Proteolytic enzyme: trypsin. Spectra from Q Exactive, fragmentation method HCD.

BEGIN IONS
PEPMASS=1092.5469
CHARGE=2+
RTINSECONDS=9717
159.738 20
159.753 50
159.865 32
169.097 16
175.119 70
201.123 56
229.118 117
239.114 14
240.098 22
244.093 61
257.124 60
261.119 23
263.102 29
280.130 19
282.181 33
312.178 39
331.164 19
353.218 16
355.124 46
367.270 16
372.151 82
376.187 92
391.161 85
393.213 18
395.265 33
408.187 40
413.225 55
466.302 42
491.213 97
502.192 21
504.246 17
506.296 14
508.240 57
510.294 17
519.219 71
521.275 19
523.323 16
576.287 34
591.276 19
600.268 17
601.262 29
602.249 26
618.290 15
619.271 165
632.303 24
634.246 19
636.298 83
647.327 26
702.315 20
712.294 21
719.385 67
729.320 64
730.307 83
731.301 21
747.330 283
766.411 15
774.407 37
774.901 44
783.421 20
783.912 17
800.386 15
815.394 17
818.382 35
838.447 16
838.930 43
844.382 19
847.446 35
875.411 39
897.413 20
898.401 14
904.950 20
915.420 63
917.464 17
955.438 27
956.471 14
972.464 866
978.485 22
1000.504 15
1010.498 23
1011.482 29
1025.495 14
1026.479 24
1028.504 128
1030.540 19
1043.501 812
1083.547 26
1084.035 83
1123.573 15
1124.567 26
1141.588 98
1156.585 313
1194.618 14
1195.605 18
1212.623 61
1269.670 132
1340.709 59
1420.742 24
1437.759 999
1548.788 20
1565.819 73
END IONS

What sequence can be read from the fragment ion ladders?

The precursor sits at m/z 1092.5469 with charge 2+, so the neutral mass is 2183.079 Da.

y ladder (C-terminus first), start = water + proton (19.018):
y1 175.119: +156.101 = R
y2 312.178: +137.059 = H
y3 413.225: +101.047 = T
y4 576.287: +163.062 = Y
y5 647.327: +71.040 = A
y7 818.382: +171.055 = a gap that may be G + N (this step gives no order)
y8 875.411: +57.029 = G
y9 972.464: +97.053 = P
y10 1043.501: +71.037 = A
y11 1156.585: +113.084 = L/I
y12 1269.670: +113.085 = L/I
y13 1340.709: +71.039 = A
y14 1437.759: +97.050 = P
y15 1565.819: +128.060 = Q
The whole peptide (MH+) lies 618.27 above the last y ion, matching residues left unassigned

Reading the b ions from the N-terminus, with a proton (1.007) as the start:
b2 229.118: +228.111 = a gap that may be D + L/I, or E + V, or M + P (this step gives no order)
b3 376.187: +147.069 = F
b4 491.213: +115.026 = D
b5 619.271: +128.058 = Q
b6 747.330: +128.059 = Q
b7 844.382: +97.052 = P
b8 915.420: +71.038 = A
b9 1028.504: +113.084 = L/I
b10 1141.588: +113.084 = L/I
b11 1212.623: +71.035 = A

So far the sequence reads <gap 228.111>FDQQPALLAPG<gap 171.055>AYTHR, with masses in place of the unread parts. L stands for leucine or isoleucine, which have the same mass.

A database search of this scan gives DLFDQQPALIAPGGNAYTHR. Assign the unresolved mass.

228.111 Da is DL, whose residues add up to 228.111.
171.055 Da is GN, whose residues add up to 171.064.
Whole peptide: calculated 2183.076 Da, measured 2183.079.

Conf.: near certain, 99%
Fragment annotation:
y14: 1437.759
y9: 972.464
y10: 1043.501
y11: 1156.585
b6: 747.330
b5: 619.271
y12: 1269.670
b9: 1028.504
b2: 229.118
b10: 1141.588
b4: 491.213
b3: 376.187
internal-FDQ: 391.161
parent-NH3++: 1084.035
b6-NH3: 730.307
internal-DQQ: 372.151
y15: 1565.819
internal-FDQQ: 519.219
y1: 175.119
y14++: 719.385
b6-H2O: 729.320
b8: 915.420
b11: 1212.623
internal-DQ: 244.093
internal-QQ: 257.124
y13: 1340.709
a2: 201.123
y3: 413.225
y15-NH3++: 774.901
y16-NH3++: 838.930
internal-PALIA: 466.302
y2: 312.178
y8: 875.411
y15-H2O++: 774.407
y7: 818.382
y16++: 847.446
y4: 576.287
internal-PAL: 282.181
internal-PALI: 395.265
internal-FD: 263.102
b5-H2O: 601.262
b9-NH3: 1011.482
y9-NH3: 955.438
parent-H2O++: 1083.547
b10-NH3: 1124.567
b5-NH3: 602.249
y5: 647.327
y14-NH3: 1420.742
y10-NH3: 1026.479
b9-H2O: 1010.498
y18++: 978.485
b8-H2O: 897.413
y17++: 904.950
y15-NH3: 1548.788
a5: 591.276
b7: 844.382
b11-NH3: 1195.605
internal-LFDQ: 504.246
internal-PA: 169.097
y7-H2O: 800.386
a9: 1000.504
b10-H2O: 1123.573
b8-NH3: 898.401
b11-H2O: 1194.618
internal-TH: 239.114
y10-H2O: 1025.495